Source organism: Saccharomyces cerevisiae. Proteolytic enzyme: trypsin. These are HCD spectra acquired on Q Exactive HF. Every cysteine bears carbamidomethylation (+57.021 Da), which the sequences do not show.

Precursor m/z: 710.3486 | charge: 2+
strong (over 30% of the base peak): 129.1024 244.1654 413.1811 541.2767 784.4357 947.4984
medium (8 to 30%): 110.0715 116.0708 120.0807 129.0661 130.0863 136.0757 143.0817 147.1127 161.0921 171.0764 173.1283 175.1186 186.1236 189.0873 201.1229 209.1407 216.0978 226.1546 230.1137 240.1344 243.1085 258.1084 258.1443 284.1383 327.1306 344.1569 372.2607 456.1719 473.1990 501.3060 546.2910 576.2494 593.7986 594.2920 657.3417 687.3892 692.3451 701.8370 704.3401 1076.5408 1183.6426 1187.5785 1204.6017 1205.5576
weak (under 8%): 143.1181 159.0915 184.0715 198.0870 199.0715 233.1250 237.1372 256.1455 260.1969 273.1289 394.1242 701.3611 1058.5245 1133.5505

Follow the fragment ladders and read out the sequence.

Precursor: m/z 710.3486; charge: 2+; neutral mass: 1418.683 Da.

y series, read from the C-terminus, beginning at water plus a proton (19.018):
y1 147.1127: +128.0949 = K
y2 244.1654: +97.0527 = P
y3 372.2607: +128.0953 = K
y4 501.3060: +129.0453 = E
y5 687.3892: +186.0832 = W
y6 784.4357: +97.0465 = P
y7 947.4984: +163.0627 = Y
y8 1076.5408: +129.0424 = E
y9 1204.6017: +128.0609 = Q
From the last y ion up to MH+: 215.09 = possibly N + T, or Q + S

b ladder from the N-terminus, baseline proton = 1.007:
b2 216.0978: +215.0905 = possibly N + T, or Q + S
b3 344.1569: +128.0591 = Q
b4 473.1990: +129.0421 = E

Combined: <215.0905>QEYPWEKPK. These steps give only the mass of each gap.

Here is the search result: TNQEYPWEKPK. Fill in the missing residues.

215.0905 Da is TN, whose residues add up to 215.091.
Its calculated mass is 1418.683 Da, and the precursor gives 1418.683.

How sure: almost certain, 99%
Peak annotations:
147.1127  y1 +K
244.1654  y2 +P
372.2607  y3 +K
501.3060  y4 +E
687.3892  y5 +W
784.4357  y6 +P
947.4984  y7 +Y
1076.5408  y8 +E
1204.6017  y9 +Q
216.0978  b2 +TN
344.1569  b3 +Q
473.1990  b4 +E
129.1024  y1-H2O
130.0863  y1-NH3
226.1546  y2-H2O
1058.5245  y8-H2O
1187.5785  y9-NH3
593.7986  y9-H2O(2+)
594.2920  y9-NH3(2+)
198.0870  b2-H2O
199.0715  b2-NH3
327.1306  b3-NH3
456.1719  b4-NH3
701.8370  prec-NH3(2+)
230.1137  internal-QE-CO
240.1344  internal-EK-H2O
243.1085  internal-NQ
256.1455  internal-PW-CO
258.1084  internal-QE
258.1443  internal-EK
284.1383  internal-PW
413.1811  internal-PWE
541.2767  internal-PWEK
576.2494  internal-EYPW
136.0757  Imm-Y
159.0915  Imm-W